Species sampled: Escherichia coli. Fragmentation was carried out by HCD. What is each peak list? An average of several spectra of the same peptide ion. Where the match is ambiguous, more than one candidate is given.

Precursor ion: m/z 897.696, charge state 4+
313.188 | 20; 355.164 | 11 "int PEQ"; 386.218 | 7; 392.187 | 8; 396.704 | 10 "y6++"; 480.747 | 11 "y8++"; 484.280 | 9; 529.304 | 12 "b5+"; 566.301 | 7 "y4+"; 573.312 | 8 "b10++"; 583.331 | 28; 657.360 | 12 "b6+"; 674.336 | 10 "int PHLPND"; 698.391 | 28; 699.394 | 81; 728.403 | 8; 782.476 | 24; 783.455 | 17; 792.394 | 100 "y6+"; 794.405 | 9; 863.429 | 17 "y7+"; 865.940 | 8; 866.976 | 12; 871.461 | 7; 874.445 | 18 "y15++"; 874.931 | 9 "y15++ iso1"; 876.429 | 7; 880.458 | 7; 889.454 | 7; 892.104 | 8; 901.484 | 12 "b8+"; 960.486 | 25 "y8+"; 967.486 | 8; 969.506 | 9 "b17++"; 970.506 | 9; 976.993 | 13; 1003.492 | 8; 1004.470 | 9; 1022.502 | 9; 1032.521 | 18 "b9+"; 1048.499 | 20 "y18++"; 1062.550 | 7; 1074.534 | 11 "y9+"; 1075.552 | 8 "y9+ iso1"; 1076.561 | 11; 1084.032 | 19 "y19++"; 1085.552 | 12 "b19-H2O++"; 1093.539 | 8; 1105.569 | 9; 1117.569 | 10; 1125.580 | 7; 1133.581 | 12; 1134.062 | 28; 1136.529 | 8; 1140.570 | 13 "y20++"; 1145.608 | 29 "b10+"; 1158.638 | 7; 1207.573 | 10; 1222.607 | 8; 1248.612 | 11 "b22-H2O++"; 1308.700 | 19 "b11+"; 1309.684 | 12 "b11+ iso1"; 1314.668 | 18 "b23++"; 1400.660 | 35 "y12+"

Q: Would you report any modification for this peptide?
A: No, none to report.

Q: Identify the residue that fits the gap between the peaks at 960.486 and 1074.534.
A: gap=114.048; residue=asparagine (N); residue mass=114.043

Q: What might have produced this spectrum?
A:
* AKTLDQPFMLYLAYNAPHLPNDNPAPEQYQK | 0.99